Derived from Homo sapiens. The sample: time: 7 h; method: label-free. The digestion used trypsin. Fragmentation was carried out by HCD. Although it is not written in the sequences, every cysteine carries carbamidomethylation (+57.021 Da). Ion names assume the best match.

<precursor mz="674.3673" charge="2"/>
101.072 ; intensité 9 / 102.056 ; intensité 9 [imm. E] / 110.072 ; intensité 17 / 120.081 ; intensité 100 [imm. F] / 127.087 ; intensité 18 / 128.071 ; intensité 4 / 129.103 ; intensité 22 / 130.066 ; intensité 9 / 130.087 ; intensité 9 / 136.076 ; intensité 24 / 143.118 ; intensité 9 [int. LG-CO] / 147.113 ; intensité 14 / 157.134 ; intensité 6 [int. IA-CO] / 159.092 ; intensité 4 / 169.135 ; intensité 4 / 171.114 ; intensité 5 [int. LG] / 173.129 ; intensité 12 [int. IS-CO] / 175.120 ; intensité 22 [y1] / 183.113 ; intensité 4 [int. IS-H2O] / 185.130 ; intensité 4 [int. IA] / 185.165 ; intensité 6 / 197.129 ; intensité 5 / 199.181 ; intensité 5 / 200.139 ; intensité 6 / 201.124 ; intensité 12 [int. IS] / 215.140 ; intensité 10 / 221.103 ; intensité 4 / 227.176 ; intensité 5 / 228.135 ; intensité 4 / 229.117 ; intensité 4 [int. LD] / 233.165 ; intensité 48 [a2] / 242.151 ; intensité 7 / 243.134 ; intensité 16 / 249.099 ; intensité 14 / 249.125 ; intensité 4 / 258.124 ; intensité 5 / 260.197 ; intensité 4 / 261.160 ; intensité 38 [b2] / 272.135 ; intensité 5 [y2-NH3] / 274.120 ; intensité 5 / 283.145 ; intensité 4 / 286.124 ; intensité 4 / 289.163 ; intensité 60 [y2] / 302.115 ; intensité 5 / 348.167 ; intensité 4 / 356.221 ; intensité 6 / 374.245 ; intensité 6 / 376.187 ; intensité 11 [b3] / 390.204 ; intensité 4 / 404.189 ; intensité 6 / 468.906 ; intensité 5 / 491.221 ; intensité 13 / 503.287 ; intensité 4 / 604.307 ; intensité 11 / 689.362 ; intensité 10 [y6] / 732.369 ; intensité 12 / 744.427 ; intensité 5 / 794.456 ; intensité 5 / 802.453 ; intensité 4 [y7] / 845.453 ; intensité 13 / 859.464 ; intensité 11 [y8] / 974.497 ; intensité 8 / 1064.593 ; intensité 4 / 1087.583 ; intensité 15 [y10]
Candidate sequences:
- FLDLGISIAENR: 99%
PTMs: none
Monoisotopic mass: 1346.7194 Da
Precursor mass error: +0.5 ppm
Share of listed intensity explained: 53%
Bonds covered: 7 of 11
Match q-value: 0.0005
Order not fixed by the main ion series: F1-L2, S7-E10